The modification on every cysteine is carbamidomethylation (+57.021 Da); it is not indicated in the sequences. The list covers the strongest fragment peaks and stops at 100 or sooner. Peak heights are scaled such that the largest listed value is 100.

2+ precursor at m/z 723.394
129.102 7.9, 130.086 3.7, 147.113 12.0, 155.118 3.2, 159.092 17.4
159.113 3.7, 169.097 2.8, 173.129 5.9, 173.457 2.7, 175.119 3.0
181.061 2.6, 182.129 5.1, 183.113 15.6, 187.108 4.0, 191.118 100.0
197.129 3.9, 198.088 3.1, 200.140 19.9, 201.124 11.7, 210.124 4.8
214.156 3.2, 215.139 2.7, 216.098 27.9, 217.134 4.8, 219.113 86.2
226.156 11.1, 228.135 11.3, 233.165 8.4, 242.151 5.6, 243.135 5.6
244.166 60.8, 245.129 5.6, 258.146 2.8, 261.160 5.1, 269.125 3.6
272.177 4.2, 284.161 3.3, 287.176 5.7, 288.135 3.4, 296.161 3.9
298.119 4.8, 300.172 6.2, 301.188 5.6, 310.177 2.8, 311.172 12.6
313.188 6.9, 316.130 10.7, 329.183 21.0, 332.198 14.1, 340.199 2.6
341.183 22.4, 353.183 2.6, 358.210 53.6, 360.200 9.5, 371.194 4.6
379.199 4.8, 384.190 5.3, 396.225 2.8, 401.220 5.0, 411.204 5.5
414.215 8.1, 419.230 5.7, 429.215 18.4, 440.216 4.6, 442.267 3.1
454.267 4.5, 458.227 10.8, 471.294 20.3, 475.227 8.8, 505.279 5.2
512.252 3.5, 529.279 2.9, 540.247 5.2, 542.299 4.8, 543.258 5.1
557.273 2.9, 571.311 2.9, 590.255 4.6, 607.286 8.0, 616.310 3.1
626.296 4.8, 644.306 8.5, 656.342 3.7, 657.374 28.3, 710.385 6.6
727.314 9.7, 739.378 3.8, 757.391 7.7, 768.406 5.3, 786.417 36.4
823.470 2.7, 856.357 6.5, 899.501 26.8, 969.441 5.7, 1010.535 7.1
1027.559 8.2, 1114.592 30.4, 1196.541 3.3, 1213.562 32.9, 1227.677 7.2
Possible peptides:
1) AFLSQIEWLNPK, probability 99%
Monoisotopic mass: 1444.7715 Da
Backbone bonds with an ion: 10 of 11
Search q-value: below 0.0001
Protein match: Uncharacterized protein (HMPREF0397_0003, D5R9W8)
Position in protein: 151-162
Species: Fusobacterium nucleatum
Precursor neutral mass: 1444.773 Da
Assigned peaks: 129.102 -> y1-H2O; 130.086 -> y1-NH3; 147.113 -> y1; 159.092 -> imm. W; 173.129 -> internal LS-CO; 183.113 -> internal LS-H2O; 191.118 -> a2; 198.088 -> internal SQ-H2O; 201.124 -> internal LS; 214.156 -> internal QI-CO; 215.139 -> internal IE-CO; 216.098 -> internal SQ; 219.113 -> b2; 226.156 -> y2-H2O; 233.165 -> internal FL-CO; 242.151 -> internal QI; 243.135 -> internal IE; 244.166 -> y2; 261.160 -> internal FL; 272.177 -> internal WL-CO; 288.135 -> internal EW-CO; 298.119 -> internal EW-H2O; 300.172 -> internal WL; 311.172 -> internal LSQ-H2O; 316.130 -> internal EW; 329.183 -> internal LSQ; 332.198 -> b3; 340.199 -> y3-H2O; 341.183 -> y3-NH3; 353.183 -> internal QIE-H2O; 358.210 -> y3; 371.194 -> internal QIE; 401.220 -> b4-H2O; 411.204 -> internal IEW-H2O; 414.215 -> internal WLN; 419.230 -> b4; 429.215 -> internal IEW; 442.267 -> internal LSQI; 454.267 -> y4-NH3; 458.227 -> internal SQIE; 471.294 -> y4; 505.279 -> y8-H2O 2+; 529.279 -> b5-H2O; 542.299 -> internal IEWL; 543.258 -> internal EWLN; 557.273 -> internal QIEW; 657.374 -> y5; 768.406 -> y6-H2O; 786.417 -> y6; 899.501 -> y7; 1010.535 -> y8-NH3; 1027.559 -> y8; 1114.592 -> y9; 1227.677 -> y10
Another precursor seems to contribute: QVVSVSAGLIPFLEHDDANR, 3+, precursor 723.04. Ions: 175.119 -> y1; 228.135 -> b2; 360.200 -> y3; 475.227 -> y4; 590.255 -> y5; 727.314 -> y6; 856.357 -> y7; 969.441 -> y8; 1213.562 -> y10

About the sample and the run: The sample derives from Fusobacterium nucleatum subsp. nucleatum ATCC 23726. Sample details: strain: ATCC 23726; material: cells; genome: NZ_CP028109.1. For digestion, trypsin was used. Acquired on Orbitrap Fusion with HCD.